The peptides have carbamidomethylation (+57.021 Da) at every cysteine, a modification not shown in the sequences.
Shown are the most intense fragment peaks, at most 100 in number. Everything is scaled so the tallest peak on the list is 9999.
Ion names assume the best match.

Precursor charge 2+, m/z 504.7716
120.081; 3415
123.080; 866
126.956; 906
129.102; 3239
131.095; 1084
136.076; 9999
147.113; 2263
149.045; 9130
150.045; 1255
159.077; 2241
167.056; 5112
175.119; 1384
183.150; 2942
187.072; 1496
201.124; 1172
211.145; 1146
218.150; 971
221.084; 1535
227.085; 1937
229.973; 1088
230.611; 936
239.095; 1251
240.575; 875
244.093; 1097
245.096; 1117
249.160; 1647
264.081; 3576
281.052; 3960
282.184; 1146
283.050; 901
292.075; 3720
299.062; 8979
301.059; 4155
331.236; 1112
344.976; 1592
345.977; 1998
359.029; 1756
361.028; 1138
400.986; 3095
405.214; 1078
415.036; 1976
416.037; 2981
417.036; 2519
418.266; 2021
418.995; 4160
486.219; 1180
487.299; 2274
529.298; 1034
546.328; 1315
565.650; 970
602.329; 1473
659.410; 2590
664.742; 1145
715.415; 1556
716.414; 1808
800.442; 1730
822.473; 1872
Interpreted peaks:
147.113 y1+ +K
218.150 y2+ +A
331.236 y3+ +L
418.266 y4+ +S
546.328 y5+ +Q
659.410 y6+ +L
822.473 y7+ +Y
187.072 b2+ +DA
129.102 y1-H2O+
201.124 y2-NH3+
529.298 y5-NH3+
159.077 a2+
405.214 int YLQ
136.076 imm(Y)
Best hit: DAYLQSLAK
Confidence: 99%
Lower-ranked matches: nothing close
Chemical formula: C45H73N11O15
Monoisotopic mass: 1007.5288 Da
Explained intensity: 25%
Cleavages seen: 7 of 8
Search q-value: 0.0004
Protein: Surfeit locus protein 6 (SURF6, O75683)
Organism: Homo sapiens
Order taken from the database: D1-A2

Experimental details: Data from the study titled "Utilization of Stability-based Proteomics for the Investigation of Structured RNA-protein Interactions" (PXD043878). Derived from Homo sapiens. Experimental condition: strain: LNCaP; material: nuclear lysate. Proteins were cut into peptides with trypsin. Mass spectrometer Orbitrap Exploris 480, fragmentation HCD.